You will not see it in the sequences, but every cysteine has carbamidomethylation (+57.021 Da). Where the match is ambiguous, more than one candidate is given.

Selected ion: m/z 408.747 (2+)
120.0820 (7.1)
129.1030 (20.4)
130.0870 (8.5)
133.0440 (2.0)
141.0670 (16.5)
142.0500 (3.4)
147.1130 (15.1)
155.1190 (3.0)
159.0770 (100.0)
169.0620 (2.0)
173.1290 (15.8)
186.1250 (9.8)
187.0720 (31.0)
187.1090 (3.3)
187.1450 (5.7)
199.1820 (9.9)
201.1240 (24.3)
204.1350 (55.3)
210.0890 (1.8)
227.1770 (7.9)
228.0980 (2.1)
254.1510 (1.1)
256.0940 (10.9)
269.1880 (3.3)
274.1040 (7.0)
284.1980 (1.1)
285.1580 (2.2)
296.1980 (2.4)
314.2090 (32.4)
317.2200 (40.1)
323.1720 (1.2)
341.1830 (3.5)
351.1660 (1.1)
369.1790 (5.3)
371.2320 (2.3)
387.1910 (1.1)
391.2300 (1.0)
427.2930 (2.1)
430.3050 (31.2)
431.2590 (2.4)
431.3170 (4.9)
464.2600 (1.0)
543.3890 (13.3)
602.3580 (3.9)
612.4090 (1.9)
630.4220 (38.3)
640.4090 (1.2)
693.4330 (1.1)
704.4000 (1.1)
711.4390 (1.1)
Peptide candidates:
- DASLLIGK (prob. 99%)
Modifications: none; Elemental formula: C36H65N9O12; Matched intensity: 87%; Bond coverage: 6 of 7; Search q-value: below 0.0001; Order not shown by the fragments: D1-A2
Identified fragments: {"147.11": "y1", "204.14": "y2", "317.22": "y3", "430.31": "y4", "543.39": "y5", "630.42": "y6", "187.07": "b2", "274.10": "b3", "387.19": "b4", "129.10": "y1-H2O", "130.09": "y1-NH3", "186.13": "y2-H2O", "187.11": "y2-NH3", "612.41": "y6-H2O", "169.06": "b2-H2O", "256.09": "b3-H2O", "369.18": "b4-H2O", "159.08": "a2", "173.13": "internal SL-CO", "199.18": "internal LL-CO", "201.12": "internal SL", "227.18": "internal LL", "284.20": "internal LIG", "296.20": "internal SLL-H2O", "314.21": "internal SLL", "427.29": "internal SLLI"}

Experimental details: The sample was taken from Arabidopsis thaliana. Experimental condition: strain: Col-0; genotype: wild type; material: seedlings (cotyledons); treatment: lincomycin; time: 6 days after sowing; extract: soluble protein fraction. Enzyme: trypsin. Instrument of acquisition: Q Exactive.